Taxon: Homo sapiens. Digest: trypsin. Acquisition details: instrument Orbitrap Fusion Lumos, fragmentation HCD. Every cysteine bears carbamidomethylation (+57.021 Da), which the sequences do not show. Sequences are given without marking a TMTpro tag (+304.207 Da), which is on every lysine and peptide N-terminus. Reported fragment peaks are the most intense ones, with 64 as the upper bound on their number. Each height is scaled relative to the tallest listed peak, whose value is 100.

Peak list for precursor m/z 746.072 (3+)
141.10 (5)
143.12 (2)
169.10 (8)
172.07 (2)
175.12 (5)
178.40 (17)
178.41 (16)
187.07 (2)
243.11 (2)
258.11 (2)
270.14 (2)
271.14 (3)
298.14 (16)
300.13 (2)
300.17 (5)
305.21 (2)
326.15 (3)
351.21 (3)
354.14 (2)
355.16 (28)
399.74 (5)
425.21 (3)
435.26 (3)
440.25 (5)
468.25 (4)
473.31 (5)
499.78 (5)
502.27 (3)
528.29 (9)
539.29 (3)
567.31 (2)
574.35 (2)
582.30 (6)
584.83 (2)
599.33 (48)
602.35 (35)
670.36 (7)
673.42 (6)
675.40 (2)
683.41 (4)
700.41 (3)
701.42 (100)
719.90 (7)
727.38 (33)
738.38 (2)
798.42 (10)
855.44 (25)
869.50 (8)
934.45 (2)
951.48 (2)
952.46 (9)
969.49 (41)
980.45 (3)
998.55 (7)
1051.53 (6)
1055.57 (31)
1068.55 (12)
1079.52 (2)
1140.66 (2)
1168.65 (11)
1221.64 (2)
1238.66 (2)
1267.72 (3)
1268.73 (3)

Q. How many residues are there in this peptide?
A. 22 residues in total.

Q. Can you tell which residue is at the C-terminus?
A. It is arginine (R).

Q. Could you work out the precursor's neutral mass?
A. Subtract 1.00728 from the m/z and multiply the result by 3: 2235.194 Da.

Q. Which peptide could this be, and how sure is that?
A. PAEVPAEGLVNGAGAPGGGGVR (confidence 0.99)

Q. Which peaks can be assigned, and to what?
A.
y1 +R	175.12
y6	502.27
y7 +P	599.33
y7(2+)	300.17
y8 +A	670.36
y9 +G	727.38
y10 +A	798.42
y11 +G	855.44
y12 +N	969.49
y13 +V	1068.55
y15 +GL	1238.66
b2 +PA	473.31
b3 +E	602.35
b4 +V	701.42
b6 +PA	869.50
b7 +E	998.55
b8 +G	1055.57
b9 +L	1168.65
b10 +V	1267.72
y7-NH3	582.30
y12-NH3	952.46
y13-NH3	1051.53
y15-NH3	1221.64
b4-H2O	683.41
a3	574.35
a4	673.42
a9	1140.66
PA-CO internal	141.10
PA internal	169.10
NG internal	172.07
EG internal	187.07
NGA internal	243.11
AEG internal	258.11
VNG internal	271.14
PAE internal	298.14
NGAG internal	300.13
PGGGG internal	326.15
PAEG internal	355.16
PGGGGV internal	425.21
PAEGL internal	468.25
PAEGLV internal	567.31
cleaved tag	305.21
b10 13C	1268.73

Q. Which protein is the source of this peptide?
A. EH domain-binding protein 1-like protein 1 (EHBP1L1, Q8N3D4), residues 1231 to 1252.